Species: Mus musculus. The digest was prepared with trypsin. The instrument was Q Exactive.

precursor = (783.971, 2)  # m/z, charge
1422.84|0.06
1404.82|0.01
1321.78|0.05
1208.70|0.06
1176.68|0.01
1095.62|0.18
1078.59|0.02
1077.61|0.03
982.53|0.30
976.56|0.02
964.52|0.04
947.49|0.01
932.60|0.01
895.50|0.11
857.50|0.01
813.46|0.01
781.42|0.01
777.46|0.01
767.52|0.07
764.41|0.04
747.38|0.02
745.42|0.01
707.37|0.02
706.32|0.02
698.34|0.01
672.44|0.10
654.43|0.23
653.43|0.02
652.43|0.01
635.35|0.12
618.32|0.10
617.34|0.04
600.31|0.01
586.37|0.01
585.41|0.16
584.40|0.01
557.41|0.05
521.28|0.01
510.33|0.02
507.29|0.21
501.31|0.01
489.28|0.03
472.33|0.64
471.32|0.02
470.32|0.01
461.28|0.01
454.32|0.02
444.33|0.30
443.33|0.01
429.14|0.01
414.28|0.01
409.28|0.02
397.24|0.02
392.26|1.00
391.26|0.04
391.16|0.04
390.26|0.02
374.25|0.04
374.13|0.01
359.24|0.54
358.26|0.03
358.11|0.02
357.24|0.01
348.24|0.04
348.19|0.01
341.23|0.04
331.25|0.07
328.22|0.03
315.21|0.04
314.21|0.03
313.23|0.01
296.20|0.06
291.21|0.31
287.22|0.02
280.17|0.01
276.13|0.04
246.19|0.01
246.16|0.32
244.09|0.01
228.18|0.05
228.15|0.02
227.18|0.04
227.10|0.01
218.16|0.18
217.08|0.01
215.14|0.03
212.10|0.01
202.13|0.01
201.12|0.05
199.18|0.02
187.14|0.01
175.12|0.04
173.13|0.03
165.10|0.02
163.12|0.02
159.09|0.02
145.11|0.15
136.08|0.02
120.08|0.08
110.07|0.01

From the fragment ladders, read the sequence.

With m/z 783.971 and charge 2+, the precursor has a neutral mass of 1565.927 Da.

The y ladder begins at 19.018 (water plus a proton) and is read from the C-terminus:
y1 291.21: +272.19 = K(+144.10)
y2 392.26: +101.05 = T
y3 507.29: +115.03 = D
y4 635.35: +128.06 = Q
y6 895.50: +260.15 = a mass that would fit F + L/I
y7 982.53: +87.03 = S
y8 1095.62: +113.09 = L/I
y9 1208.70: +113.08 = L/I
y10 1321.78: +113.08 = L/I
Last y ion to whole peptide (MH+): 245.15 = T with the terminal +144.10

b ladder as read from the N-terminus, with a proton (1.007) as the base:
b1 246.16: +245.15 = T with the terminal +144.10
b2 359.24: +113.08 = L/I
b3 472.33: +113.09 = L/I
b4 585.41: +113.08 = L/I
b5 672.44: +87.03 = S
b7 932.60: +260.16 = a mass that would fit F + L/I

That gives [iTRAQ4plex]-TLLLS<260.16>QDTK[iTRAQ4plex]; these steps do not settle the rest. L = Leu or Ile.

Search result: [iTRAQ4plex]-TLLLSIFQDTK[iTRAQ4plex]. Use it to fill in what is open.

IF accounts for the 260.16 gap (calc. 260.152).
Calculated mass 1565.927 Da; observed 1565.927 Da.

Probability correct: 99%
Peak assignments: y2 (392.26), b3 (472.33), b2 (359.24), b1 (246.16), y1 (291.21), y7 (982.53), a3 (444.33), b5-H2O (654.43), y3 (507.29), y8 (1095.62), a1 (218.16), b4 (585.41), cleaved tag (145.11), y4 (635.35), y6 (895.50), y4-NH3 (618.32), b5 (672.44), F immonium (120.08), b6-H2O (767.52), a2 (331.25), y9 (1208.70), int LLS-H2O (296.20), y10 (1321.78), a4 (557.41), int LS (201.12), y2-H2O (374.25), int FQD (391.16), y7-H2O (964.52), int FQ (276.13), y4-H2O (617.34), b2-H2O (341.23), y5-H2O (764.41), int LL (227.18), y3-H2O (489.28), int LLS (314.21), int LS-CO (173.13), y8-H2O (1077.61), int LL-CO (199.18), y8-NH3 (1078.59), b3-H2O (454.32), int QD (244.09), int SIF (348.19), int LSIF (461.28), int DT (217.08), b7 (932.60)